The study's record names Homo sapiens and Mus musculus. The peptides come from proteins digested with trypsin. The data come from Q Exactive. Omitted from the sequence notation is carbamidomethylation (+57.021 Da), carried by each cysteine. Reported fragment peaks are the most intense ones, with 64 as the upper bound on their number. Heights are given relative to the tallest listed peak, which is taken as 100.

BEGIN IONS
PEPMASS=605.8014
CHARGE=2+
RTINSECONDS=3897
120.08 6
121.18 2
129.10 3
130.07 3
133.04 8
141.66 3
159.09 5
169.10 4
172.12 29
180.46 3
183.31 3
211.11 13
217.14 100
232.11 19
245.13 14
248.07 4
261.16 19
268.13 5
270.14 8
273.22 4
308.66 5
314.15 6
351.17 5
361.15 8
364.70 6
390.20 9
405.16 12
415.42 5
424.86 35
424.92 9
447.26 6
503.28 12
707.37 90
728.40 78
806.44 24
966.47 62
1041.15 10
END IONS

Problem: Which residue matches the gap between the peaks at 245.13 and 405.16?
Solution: It works out to 160.03, which fits cysteine (C) with carbamidomethylation (residue mass 160.03).

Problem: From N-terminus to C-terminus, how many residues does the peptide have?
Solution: 11 amino acid residues.

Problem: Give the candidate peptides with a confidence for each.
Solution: MICVGFLEGGK [high]

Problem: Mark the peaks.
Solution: 120.08 immonium F, 129.10 y1-H2O, 133.04 immonium C(cam), 217.14 a2, 245.13 b2, 261.16 y3, 390.20 y4, 405.16 b3, 503.28 y5, 707.37 y7, 806.44 y8, 966.47 y9

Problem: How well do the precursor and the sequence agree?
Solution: By calculation the m/z is 605.8016, which means an error of -0.3 ppm.

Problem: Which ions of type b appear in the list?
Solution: b2 and b3.

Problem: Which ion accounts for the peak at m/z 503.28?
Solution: The identity of the m/z 503.28 peak is y5: the last 5 residues (LEGGK), charge 1+.

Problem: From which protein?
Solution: Anionic trypsin-2 (Prss2, P07146, Mus musculus), residues 183 to 193 (other genes whose proteins hold it: 5).